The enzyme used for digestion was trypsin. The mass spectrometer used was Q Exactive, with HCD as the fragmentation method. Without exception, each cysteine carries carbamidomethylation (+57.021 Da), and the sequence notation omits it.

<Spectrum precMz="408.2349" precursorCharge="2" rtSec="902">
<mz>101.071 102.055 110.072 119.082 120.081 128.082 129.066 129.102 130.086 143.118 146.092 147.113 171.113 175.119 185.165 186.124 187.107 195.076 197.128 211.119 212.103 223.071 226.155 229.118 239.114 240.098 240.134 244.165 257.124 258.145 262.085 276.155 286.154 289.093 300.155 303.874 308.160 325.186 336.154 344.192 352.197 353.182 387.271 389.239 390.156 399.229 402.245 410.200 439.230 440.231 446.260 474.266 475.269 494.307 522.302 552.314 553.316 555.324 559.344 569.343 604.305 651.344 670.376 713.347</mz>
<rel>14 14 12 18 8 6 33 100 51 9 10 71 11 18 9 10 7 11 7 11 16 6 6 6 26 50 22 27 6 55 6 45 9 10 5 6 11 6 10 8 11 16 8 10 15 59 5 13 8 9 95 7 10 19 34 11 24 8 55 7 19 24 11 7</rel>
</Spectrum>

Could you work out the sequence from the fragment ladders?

The precursor ion at m/z 408.2349 carries charge 2+, so its neutral mass is 814.455 Da.

y series, read from the C-terminus, beginning at water plus a proton (19.018):
y1 147.113: +128.095 = K
y2 276.155: +129.042 = E
y3 389.239: +113.084 = L/I
y4 446.260: +57.021 = G
y5 559.344: +113.084 = L/I
The gap from the last y ion to the whole peptide (MH+) is 256.12, which corresponds to possibly Q + Q

What the steps support is <256.12>LGLEK; they leave the rest open. Any L could be I.

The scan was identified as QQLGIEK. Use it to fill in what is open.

- QQ: calculated 256.117, observed 256.12
Whole peptide: calculated 814.455 Da, measured 814.455.

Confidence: 95%
Could also be: QQLGLEK	5%
Peak annotations (first sequence): 101.071 [a1], 102.055 [Imm-E], 129.102 [y1-H2O], 130.086 [y1-NH3], 143.118 [internal-LG-CO], 147.113 [y1], 171.113 [internal-LG], 239.114 [b2-H2O], 240.098 [b2-NH3], 257.124 [b2], 258.145 [y2-H2O], 276.155 [y2], 300.155 [internal-GIE], 352.197 [b3-H2O], 353.182 [b3-NH3], 389.239 [y3], 399.229 [precursor-H2O++], 410.200 [b4-NH3], 446.260 [y4], 522.302 [b5-H2O], 559.344 [y5], 651.344 [b6-H2O], 670.376 [y6-NH3]